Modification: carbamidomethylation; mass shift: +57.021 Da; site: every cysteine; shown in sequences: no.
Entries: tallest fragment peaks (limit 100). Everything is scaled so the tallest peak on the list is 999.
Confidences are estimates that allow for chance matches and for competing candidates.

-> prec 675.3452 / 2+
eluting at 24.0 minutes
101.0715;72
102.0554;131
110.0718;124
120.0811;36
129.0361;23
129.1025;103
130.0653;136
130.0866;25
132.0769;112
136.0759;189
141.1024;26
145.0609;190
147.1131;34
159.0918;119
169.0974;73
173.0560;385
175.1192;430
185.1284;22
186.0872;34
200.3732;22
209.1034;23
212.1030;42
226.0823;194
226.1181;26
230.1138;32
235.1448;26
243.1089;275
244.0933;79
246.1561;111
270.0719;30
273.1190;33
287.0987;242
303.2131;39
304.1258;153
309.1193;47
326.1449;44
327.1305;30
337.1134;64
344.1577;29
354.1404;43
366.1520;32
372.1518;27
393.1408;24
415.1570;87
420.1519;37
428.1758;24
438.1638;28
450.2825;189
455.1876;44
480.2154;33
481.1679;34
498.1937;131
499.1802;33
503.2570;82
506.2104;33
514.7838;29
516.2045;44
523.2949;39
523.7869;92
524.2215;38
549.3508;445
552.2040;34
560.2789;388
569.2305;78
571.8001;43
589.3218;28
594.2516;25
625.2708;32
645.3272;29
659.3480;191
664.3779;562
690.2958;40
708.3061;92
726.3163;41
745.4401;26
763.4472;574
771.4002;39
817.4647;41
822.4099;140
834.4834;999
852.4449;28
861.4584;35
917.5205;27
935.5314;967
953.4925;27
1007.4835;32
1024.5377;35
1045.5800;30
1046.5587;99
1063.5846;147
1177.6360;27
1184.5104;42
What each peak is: 175.1192 is y1, 303.2131 is y2, 450.2825 is y3, 549.3508 is y4, 664.3779 is y5, 763.4472 is y6, 834.4834 is y7, 935.5314 is y8, 1063.5846 is y9, 1177.6360 is y10, 589.3218 is y10^2, 173.0560 is b1, 287.0987 is b2, 415.1570 is b3, 516.2045 is b4, 745.4401 is y6-H2O, 817.4647 is y7-NH3, 917.5205 is y8-H2O, 1045.5800 is y9-H2O, 1046.5587 is y9-NH3, 523.2949 is y9-H2O^2, 523.7869 is y9-NH3^2, 270.0719 is b2-NH3, 498.1937 is b4-H2O, 499.1802 is b4-NH3, 569.2305 is b5-H2O, 145.0609 is a1, 212.1030 is internal QT-H2O, 230.1138 is internal QT, 243.1089 is internal NQ, 326.1449 is internal NQT-H2O, 344.1577 is internal NQT, 101.0715 is imm(Q), 102.0554 is imm(E), 120.0811 is imm(F)
Call: [Carbamyl]-ENQTAVDVFKR - fairly high
Molecular formula: C57H92N18O20 | Monoisotopic mass: 1348.6735 Da | Precursor error: +1.7 ppm | Share of listed intensity explained: 65% | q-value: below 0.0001

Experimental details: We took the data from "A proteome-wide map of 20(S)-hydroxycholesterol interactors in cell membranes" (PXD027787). The sample analysed here came from Mus musculus. The peptides result from digestion with trypsin. MS/MS fragmentation: HCD.